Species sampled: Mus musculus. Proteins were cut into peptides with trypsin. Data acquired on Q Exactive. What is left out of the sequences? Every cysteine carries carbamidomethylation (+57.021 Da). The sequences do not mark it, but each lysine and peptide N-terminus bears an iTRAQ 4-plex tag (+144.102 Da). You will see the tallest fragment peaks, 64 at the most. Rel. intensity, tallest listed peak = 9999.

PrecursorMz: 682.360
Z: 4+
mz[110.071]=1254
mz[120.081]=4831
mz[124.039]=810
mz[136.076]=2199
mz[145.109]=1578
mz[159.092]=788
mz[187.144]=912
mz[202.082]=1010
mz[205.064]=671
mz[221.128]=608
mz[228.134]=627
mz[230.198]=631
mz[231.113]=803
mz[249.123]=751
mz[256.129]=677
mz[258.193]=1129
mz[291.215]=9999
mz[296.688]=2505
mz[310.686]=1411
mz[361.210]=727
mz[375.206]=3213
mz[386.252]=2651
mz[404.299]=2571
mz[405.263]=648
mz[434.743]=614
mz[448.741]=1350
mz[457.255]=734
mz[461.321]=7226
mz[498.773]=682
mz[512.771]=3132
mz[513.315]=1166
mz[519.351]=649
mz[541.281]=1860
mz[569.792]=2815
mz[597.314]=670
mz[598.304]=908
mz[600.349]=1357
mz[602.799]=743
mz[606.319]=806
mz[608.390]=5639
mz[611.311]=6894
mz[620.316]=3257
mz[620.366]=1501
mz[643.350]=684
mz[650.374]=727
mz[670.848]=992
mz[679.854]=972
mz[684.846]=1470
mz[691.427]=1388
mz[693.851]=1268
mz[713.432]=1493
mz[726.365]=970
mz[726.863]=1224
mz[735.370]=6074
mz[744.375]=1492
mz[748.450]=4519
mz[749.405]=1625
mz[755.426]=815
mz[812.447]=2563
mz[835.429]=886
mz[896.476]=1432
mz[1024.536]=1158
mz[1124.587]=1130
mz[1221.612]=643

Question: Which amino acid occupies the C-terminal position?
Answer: Lysine, i.e. K.

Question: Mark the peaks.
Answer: imm. H at 110.071, imm. F at 120.081, tag ion at 145.109, int(SN) at 202.082, int(GM(ox)) at 205.064, int(TF-28) at 221.128, int(NL) at 228.134, a1 at 230.198, int(TF-18) at 231.113, int(TF) at 249.123, b1 at 258.193, y1 at 291.215, b4(2+) at 310.686, b5(2+) at 375.206, b2 at 386.252, y2 at 404.299, b6(2+) at 448.741, y3 at 461.321, b7(2+) at 512.771, b8(2+) at 541.281, b9(2+) at 569.792, y4 at 608.390, b10-18(2+) at 611.311, b10(2+) at 620.316, b4 at 620.366, b11-18(2+) at 684.846, y5-64 at 691.427, b11(2+) at 693.851, b12-18(2+) at 735.370, b12(2+) at 744.375, y6-64 at 748.450, b5 at 749.405, y5 at 755.426, y6 at 812.447, b14-18(2+) at 835.429, b6 at 896.476, b7 at 1024.536, b10-18 at 1221.612

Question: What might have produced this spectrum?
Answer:
1) LQPHEFQGGTFTISNLGM(ox)FGIK (prob. 0.99)

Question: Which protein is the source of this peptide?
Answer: Dihydrolipoyllysine-residue acetyltransferase component of pyruvate dehydrogenase complex, mitochondrial (Dlat, Q8BMF4), residues 548 to 569.

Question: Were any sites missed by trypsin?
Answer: It has none.

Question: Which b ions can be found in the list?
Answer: b1, b2, b4, b5, b6, b7, b8, b9, b10, b11 and b12.

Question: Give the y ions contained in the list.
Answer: y1, y2, y3, y4, y5 and y6.